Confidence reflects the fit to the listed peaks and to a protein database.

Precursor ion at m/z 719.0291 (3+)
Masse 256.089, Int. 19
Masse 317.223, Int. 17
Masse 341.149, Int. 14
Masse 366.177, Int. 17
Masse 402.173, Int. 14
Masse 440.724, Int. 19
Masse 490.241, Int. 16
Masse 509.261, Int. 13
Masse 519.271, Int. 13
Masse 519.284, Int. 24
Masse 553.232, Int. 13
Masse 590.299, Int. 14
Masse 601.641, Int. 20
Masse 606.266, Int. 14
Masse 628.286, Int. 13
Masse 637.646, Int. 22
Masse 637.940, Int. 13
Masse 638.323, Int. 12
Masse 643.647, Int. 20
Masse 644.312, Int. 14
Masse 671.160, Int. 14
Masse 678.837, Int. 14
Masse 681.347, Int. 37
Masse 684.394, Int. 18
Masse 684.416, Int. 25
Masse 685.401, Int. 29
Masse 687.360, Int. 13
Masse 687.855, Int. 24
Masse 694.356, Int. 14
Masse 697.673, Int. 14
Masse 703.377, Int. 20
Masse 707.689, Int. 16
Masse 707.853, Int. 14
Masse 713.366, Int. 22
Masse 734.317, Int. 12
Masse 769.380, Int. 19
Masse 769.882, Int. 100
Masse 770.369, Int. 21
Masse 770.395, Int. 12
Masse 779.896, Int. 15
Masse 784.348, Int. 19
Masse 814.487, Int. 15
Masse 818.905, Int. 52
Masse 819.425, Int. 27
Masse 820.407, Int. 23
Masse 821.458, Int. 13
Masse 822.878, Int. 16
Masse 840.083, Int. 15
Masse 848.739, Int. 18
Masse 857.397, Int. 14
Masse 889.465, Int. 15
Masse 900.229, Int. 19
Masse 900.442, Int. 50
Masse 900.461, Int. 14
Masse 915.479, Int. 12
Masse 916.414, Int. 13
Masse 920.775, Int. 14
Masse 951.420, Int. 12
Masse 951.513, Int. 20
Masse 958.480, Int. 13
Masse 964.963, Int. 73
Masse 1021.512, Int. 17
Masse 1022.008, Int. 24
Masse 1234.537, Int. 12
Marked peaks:
684.394 y6
821.458 y7 +H
687.855 y11++
769.380 y12++ +Y
818.905 y13++ +V
900.442 y14++ +Y
964.963 y15++ +E
643.647 y15+++
1021.512 y16++ +L
519.284 b4
678.837 y11-H2O++
713.366 precursor-NH3+++
402.173 internal-YTH
1022.008 y16++ M+1
Peptide: LLEYVYTHWEHPLDALR, near certain
Modified residues: none
Precursor mass error: -11.3 ppm
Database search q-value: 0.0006
Protein's organism: Homo sapiens
Precursor neutral mass: 2154.065 Da
Residues the ladder does not order: T7-E10, P12-R17

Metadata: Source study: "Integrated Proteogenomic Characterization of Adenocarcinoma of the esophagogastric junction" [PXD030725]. Organism of origin: Homo sapiens. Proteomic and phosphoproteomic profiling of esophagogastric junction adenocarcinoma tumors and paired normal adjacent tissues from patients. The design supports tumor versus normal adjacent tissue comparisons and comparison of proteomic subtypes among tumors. Recorded for this sample: material: esophagogastric junction tissue. Digest: trypsin. Spectra were acquired on autoflex.